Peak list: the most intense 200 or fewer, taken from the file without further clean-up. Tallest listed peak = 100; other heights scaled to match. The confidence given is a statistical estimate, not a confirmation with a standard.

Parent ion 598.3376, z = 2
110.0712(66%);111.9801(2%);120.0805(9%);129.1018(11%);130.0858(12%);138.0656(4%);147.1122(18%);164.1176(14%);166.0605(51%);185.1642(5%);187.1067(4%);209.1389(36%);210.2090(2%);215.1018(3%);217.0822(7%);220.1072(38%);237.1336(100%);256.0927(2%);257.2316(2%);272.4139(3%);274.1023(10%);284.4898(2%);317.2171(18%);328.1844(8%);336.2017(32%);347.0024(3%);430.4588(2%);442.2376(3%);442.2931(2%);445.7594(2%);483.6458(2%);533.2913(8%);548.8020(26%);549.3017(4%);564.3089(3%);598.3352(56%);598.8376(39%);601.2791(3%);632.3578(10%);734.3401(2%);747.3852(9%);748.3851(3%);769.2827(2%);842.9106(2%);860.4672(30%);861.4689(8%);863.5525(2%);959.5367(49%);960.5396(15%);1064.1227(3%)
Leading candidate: VHVIDVSEGLK (prob. 99%)
PTMs: none
Calculated monoisotopic mass: 1194.6608 Da
Error: -0.2 ppm
Explained intensity: 78%
Backbone bonds with an ion: 8 of 10
Protein: Fatty acid synthase (Bm2014, A0A4E9F532)
Position in protein: 333-343
Protein's organism: Brugia malayi
Measured neutral mass: 1194.661 Da
Order taken from the database: S7-E8, G9-L10
Matched peaks:
110.0712,imm H
129.1018,y1-H2O
130.0858,y1-NH3
147.1122,y1
187.1067,internal VS
209.1389,a2
215.1018,internal DV
217.0822,internal SE
237.1336,b2
256.0927,internal SEG-H2O
274.1023,internal SEG
317.2171,y3
328.1844,internal VID
336.2017,b3
533.2913,y5
548.8020,y10 2+
549.3017,y10 2+ 13C
564.3089,b5
598.3352,precursor 2+
598.8376,precursor 2+ 13C
632.3578,y6
747.3852,y7
748.3851,y7 13C
860.4672,y8
861.4689,y8 13C
959.5367,y9
960.5396,y9 13C

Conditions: This sample is of Brugia malayi origin. Experimental condition: material: whole worms; time: adult female; treatment: PNGase F deglycosylation in 18O water; extract: total tryptic peptides (no enrichment). Protein cleavage by trypsin. Instrument: Q Exactive, HCD.